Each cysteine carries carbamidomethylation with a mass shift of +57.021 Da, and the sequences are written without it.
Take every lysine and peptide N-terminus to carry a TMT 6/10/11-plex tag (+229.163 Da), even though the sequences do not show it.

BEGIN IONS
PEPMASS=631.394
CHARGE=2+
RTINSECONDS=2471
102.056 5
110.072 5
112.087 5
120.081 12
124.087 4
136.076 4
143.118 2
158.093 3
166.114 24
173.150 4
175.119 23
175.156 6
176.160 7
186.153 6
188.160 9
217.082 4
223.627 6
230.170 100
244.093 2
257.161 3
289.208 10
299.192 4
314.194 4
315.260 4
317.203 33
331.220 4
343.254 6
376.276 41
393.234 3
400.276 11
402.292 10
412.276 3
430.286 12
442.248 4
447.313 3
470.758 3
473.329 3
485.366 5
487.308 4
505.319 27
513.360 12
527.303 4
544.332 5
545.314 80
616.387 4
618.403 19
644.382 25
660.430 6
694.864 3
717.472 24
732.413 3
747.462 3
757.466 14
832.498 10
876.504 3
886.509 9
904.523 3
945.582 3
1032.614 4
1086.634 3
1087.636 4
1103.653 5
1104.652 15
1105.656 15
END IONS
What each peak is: 102.056 -> imm E | 230.170 -> tag ion | 289.208 -> a1 | 317.203 -> b1 | 376.276 -> y1 | 402.292 -> a2 | 412.276 -> b2-H2O | 430.286 -> b2 | 487.308 -> y2-H2O | 505.319 -> y2 | 527.303 -> b3-H2O | 545.314 -> b3 | 616.387 -> a4 | 618.403 -> y3 | 644.382 -> b4 | 717.472 -> y4 | 757.466 -> b5 | 832.498 -> y5 | 886.509 -> b6 | 945.582 -> y6
Matches: {"SIDVIEK": 0.50, "SIDVLEK": 0.50}

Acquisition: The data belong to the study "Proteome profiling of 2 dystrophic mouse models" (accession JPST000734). The specimen is from Mus musculus. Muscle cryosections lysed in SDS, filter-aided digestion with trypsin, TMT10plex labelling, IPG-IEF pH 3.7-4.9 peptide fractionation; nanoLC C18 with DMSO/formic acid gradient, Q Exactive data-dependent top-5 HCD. Sample conditions: strain: C57BL/6 background; material: tibialis anterior muscle; health: mixed: healthy and Duchenne muscular dystrophy models; multiplexed genotypes: wild type, mdx, mdx52 (3 mice each); fraction: IEF fraction 45. The digesting enzyme was trypsin. These are HCD spectra acquired on Q Exactive.